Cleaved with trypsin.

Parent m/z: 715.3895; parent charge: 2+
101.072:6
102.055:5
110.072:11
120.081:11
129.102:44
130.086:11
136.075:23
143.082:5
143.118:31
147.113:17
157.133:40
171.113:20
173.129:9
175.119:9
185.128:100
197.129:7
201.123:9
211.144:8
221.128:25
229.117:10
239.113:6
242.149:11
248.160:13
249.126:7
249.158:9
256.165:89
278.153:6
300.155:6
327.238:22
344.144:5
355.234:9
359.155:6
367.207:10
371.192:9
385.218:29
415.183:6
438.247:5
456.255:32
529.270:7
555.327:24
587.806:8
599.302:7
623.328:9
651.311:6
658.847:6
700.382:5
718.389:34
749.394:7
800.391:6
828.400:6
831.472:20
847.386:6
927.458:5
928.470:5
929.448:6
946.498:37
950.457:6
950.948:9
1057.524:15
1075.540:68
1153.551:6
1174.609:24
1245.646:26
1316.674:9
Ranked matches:
1) IAAVEDLYVAHTK (99%)
Mass error: +2.2 ppm; Explained intensity: 83%; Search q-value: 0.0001; Order taken from the database: none
Labelled peaks: 102.055 (immonium E) | 110.072 (immonium H) | 129.102 (y1-H2O) | 130.086 (y1-NH3) | 136.075 (immonium Y) | 143.082 (internal AA) | 143.118 (internal AV-CO) | 147.113 (y1) | 157.133 (a2) | 171.113 (internal AV) | 185.128 (b2) | 201.123 (internal VE-CO) | 229.117 (internal VE) | 239.113 (internal HT) | 242.149 (internal AAV) | 248.160 (y2) | 256.165 (b3) | 300.155 (internal AVE) | 327.238 (a4) | 344.144 (internal VED) | 355.234 (b4) | 367.207 (y3-H2O) | 371.192 (internal AAVE) | 385.218 (y3) | 415.183 (internal AVED) | 438.247 (y4-H2O) | 456.255 (y4) | 529.270 (y9-H2O(2+)) | 555.327 (y5) | 587.806 (y10(2+)) | 599.302 (b6) | 623.328 (y11(2+)) | 658.847 (y12(2+)) | 700.382 (y6-H2O) | 718.389 (y6) | 831.472 (y7) | 946.498 (y8) | 1057.524 (y9-H2O) | 1075.540 (y9) | 1174.609 (y10) | 1245.646 (y11) | 1316.674 (y12)